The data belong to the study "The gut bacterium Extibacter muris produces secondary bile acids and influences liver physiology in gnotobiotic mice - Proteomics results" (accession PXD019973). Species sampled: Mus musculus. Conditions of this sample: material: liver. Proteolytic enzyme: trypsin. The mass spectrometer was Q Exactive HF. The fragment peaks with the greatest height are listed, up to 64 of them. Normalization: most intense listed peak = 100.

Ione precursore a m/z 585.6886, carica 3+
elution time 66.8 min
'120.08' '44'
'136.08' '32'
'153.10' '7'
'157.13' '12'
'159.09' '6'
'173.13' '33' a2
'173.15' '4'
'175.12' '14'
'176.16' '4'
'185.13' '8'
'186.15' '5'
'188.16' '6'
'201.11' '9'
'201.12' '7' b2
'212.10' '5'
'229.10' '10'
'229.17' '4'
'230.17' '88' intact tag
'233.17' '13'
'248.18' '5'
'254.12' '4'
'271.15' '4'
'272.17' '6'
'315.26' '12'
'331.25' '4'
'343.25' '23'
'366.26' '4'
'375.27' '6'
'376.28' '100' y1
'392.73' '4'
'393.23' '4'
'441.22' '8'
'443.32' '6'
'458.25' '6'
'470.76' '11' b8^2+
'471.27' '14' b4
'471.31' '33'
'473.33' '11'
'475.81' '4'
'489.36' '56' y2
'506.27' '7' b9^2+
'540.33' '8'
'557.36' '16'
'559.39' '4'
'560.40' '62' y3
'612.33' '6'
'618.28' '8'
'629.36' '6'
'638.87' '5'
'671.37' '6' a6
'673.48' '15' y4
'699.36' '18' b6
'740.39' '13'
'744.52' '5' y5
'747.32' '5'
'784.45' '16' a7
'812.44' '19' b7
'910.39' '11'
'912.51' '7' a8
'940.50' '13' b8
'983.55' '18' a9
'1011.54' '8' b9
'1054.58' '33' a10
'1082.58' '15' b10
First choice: SINRPMLQAAIALK[TMT6plex]
Confidence: almost certain
Other contenders: none
Mods: a TMT 6/10/11-plex tag on K14; Elemental formula: C75[13C]4H140N21[15N]O20S; Theoretical neutral mass: 1754.0440 Da; Precursor error: +0.0 ppm; Explained intensity: 57%; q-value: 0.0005; From protein: Bifunctional epoxide hydrolase 2 (Ephx2, P34914); Location: 100-113; Protein's organism: Mus musculus; Measured neutral mass: 1754.044 Da; Order not shown by the fragments: S1-I2, N3-R4, P5-M6